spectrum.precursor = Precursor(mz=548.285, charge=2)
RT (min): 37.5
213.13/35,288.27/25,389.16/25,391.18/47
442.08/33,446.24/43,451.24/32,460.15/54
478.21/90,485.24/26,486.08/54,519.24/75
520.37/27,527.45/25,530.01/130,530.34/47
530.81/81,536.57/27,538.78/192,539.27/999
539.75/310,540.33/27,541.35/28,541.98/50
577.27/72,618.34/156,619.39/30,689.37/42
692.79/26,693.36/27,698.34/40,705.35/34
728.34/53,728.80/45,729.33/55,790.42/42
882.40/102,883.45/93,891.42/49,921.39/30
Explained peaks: y2 at 288.27, b4-18 at 389.16, y3 at 391.18, y8^2+ at 446.24, b5-18 at 460.15, b5 at 478.21, y4 at 519.24, y4 iso1 at 520.37, precursor-18^2+ at 539.27, b6 at 577.27, y5 at 618.34, y5 iso1 at 619.39, y6 at 689.37, b7 at 705.35, y8 at 891.42, b9 at 921.39
Suggested sequence: GFTTAVQCLR 99%
Mods: none
Elemental formula: C47H78N14O14S
Monoisotopic mass: 1094.5543 Da
Share of listed intensity explained: 53%
Bonds covered: 7 of 9
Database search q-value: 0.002
Protein match: 1-acyl-sn-glycerol-3-phosphate acyltransferase gamma (Agpat3, Q9D517)
Organism: Mus musculus
Order not fixed by the main ion series: G1-F2

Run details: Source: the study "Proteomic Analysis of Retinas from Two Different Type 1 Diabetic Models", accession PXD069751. In terms of species, the sample is from Mus musculus. Experimental condition: material: retina. Peptides were generated by digestion with trypsin. Which instrument and fragmentation? Orbitrap Eclipse and CID. Fragment masses are of low resolution, good to about 0.5 m/z.